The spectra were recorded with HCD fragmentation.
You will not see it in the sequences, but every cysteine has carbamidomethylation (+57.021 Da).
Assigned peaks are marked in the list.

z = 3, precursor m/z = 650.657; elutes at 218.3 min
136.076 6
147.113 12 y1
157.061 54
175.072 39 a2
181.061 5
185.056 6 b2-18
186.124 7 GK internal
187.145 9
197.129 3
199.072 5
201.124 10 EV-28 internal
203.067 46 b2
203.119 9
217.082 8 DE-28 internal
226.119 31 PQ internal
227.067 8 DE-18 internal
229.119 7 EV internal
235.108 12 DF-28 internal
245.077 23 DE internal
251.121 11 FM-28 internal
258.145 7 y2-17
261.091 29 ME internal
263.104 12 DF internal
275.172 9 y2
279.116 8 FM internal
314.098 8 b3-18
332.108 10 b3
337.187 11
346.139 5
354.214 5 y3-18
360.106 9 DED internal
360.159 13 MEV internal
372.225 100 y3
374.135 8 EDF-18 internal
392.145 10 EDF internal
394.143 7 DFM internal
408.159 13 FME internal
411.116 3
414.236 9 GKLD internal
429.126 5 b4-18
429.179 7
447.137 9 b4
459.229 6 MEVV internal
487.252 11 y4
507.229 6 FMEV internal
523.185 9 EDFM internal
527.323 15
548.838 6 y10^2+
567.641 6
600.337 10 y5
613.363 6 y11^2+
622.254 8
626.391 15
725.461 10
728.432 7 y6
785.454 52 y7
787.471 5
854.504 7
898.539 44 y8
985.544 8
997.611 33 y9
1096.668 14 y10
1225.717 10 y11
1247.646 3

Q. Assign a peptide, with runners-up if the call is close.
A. SDEDFMEVVLGKLDPQK
Confidence: confident, 99%
Next best: none found